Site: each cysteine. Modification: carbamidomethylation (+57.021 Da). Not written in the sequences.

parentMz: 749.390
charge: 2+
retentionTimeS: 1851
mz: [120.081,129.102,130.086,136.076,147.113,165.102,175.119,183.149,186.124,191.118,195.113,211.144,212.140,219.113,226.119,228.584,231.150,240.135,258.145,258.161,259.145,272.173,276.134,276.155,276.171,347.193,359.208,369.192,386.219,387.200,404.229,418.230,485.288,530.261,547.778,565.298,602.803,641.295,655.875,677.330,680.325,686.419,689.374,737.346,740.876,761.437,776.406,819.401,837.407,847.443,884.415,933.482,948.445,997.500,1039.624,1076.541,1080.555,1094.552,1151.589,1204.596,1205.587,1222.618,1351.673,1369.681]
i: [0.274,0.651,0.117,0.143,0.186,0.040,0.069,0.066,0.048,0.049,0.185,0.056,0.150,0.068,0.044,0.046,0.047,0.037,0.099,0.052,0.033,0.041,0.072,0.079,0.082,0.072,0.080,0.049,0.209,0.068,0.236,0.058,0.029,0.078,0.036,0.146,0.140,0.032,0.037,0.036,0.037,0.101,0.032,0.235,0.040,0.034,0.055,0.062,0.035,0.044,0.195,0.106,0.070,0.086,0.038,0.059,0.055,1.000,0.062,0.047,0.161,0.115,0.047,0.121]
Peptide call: KFQPLFGDFAAEK
Confidence: 99%
Other possibilities: n/a
Modifications: none; Formula: C72H104N16O19; Calculated mass: 1496.7664 Da; Intensity explained: 74%; Backbone bonds with an ion: 12 of 12; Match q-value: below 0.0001; Protein match: Ribosome biogenesis regulatory protein homolog (RRS1, Q15050); Location: 253-265; Protein's organism: Homo sapiens; Observed mass: 1496.765 Da; Order not fixed by the main ion series: none
Fragment annotation: 120.08 = immonium F | 129.10 = y1-H2O | 130.09 = y1-NH3 | 147.11 = y1 | 183.15 = int. PL-CO | 191.12 = int. FA-CO | 211.14 = int. PL | 219.11 = int. FA | 226.12 = int. QP | 258.15 = y2-H2O | 258.16 = b2-H2O | 259.15 = b2-NH3 | 276.13 = int. FQ | 276.16 = y2 | 276.17 = b2 | 347.19 = y3 | 386.22 = b3-H2O | 387.20 = b3-NH3 | 404.23 = b3 | 418.23 = y4 | 530.26 = int. PLFGD | 547.78 = y10++ | 565.30 = y5 | 677.33 = int. PLFGDF | 680.33 = y6 | 737.35 = y7 | 740.88 = parent-NH3++ | 761.44 = b6 | 884.42 = y8 | 933.48 = b8 | 997.50 = y9 | 1076.54 = y10-H2O | 1080.56 = b9 | 1094.55 = y10 | 1151.59 = b10 | 1222.62 = b11 | 1351.67 = b12 | 1369.68 = y12

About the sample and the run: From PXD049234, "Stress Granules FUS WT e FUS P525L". The sample was obtained from Homo sapiens. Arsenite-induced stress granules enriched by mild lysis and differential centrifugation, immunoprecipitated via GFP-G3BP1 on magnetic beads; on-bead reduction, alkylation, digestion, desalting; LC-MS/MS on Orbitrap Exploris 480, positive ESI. Sample details: material: stress granule immunoprecipitate; genotype: FUS P525L; treatment: anti-GFP pull-down (GFP-G3BP1); stress: sodium arsenite 0.5 mM. Digestion enzyme: trypsin. Setup: Orbitrap Exploris 480, HCD.